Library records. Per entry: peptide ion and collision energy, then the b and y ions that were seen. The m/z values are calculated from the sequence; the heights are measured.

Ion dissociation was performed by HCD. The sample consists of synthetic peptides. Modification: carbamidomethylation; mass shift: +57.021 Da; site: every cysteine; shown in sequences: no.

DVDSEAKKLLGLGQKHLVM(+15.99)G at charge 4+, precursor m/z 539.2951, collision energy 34
215.103(570) b2
223.075(820) y2
322.143(170) y3
330.130(70) b3
417.162(10) b4
435.227(30) y4
443.234(60) y8 2+
470.615(10) y13 3+
493.761(20) b9 2+
499.776(50) y9 2+
513.313(10) y14 3+
528.287(120) y10 2+
536.992(50) y15 3+
550.303(20) b10 2+
572.286(50) y5
580.006(60) y16 3+
584.829(70) y11 2+
609.017(200) y17 3+
611.679(40) b17 3+
635.356(40) b12 2+
641.371(160) y12 2+
644.702(20) b18 3+
647.359(1000) y18 3+
680.382(30) y19 3+
700.381(50) y6
705.419(60) y13 2+
769.466(40) y14 2+
804.985(40) y15 2+
828.440(20) y7
869.506(30) y16 2+
885.461(100) y8

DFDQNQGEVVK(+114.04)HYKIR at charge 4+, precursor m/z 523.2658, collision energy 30
175.119(80) y1
263.103(170) b2
288.203(30) y2
290.184(10) y4 2+
358.714(50) y5 2+
378.130(70) b3
386.237(40) y8 3+
416.298(60) y3
448.258(40) y10 3+
479.783(170) y6 2+
506.188(40) b4
528.958(30) y12 3+
529.317(310) y7 2+
571.645(20) y13 3+
578.851(410) y8 2+
579.361(350) y4
609.987(100) y14 3+
620.231(40) b5
643.372(240) y9 2+
671.883(1000) y10 2+
716.420(120) y5
735.912(170) y11 2+
792.934(400) y12 2+
958.558(60) y6
1057.626(30) y7

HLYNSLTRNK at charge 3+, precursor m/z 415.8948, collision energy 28
147.113(70) y1
251.150(410) b2
259.656(60) y4 2+
261.156(30) y2
264.632(30) b4 2+
308.148(30) b5 2+
316.198(50) y5 2+
359.714(50) y6 2+
414.214(200) b3
415.214(40) b7 2+
416.735(60) y7 2+
417.257(80) y3
493.264(40) b8 2+
498.267(220) y8 2+
518.305(1000) y4
528.257(300) b4
550.286(80) b9 2+
554.809(170) y9 2+
615.289(400) b5
631.389(210) y5
718.421(150) y6
728.373(20) b6
832.464(90) y7
995.527(20) y8

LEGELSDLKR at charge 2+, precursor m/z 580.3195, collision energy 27
175.119(90) y1
243.134(440) b2
300.155(110) b3
303.214(30) y2
366.224(30) y6 2+
416.298(80) y3
429.198(120) b4
430.745(10) y7 2+
459.256(510) y8 2+
523.777(370) y9 2+
531.325(70) y4
542.282(30) b5
618.357(370) y5
731.441(360) y6
744.341(30) b7
857.425(20) b8
860.484(80) y7
917.505(1000) y8
985.520(40) b9
1046.548(160) y9

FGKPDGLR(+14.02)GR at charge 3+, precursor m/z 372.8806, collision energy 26
175.119(10) y1
205.097(20) b2
286.685(370) y5 2+
333.192(10) b3
344.198(30) y6 2+
392.725(1000) y7 2+
456.772(130) y8 2+
485.283(660) y9 2+
545.272(20) b5
572.363(10) y5

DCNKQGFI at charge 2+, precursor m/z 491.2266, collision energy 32
132.102(1000) y1
276.065(620) b2
279.170(350) y2
352.145(90) b6 2+
390.108(110) b3
425.679(30) b7 2+
433.713(50) y7 2+
464.250(120) y4
518.203(90) b4
592.345(270) y5
646.261(150) b5
703.283(540) b6
706.388(530) y6
850.351(170) b7

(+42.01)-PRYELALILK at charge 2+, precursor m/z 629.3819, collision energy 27
147.113(370) y1
260.197(750) y2
296.172(30) b2
373.281(140) y3
386.703(100) b6 2+
443.245(230) b7 2+
486.365(40) y4
499.787(260) b8 2+
556.329(30) b9 2+
557.402(40) y5
588.278(80) b4
670.486(50) y6
701.362(50) b5
772.399(290) b6
885.483(790) b7
962.592(50) y8
998.567(1000) b8
1111.651(500) b9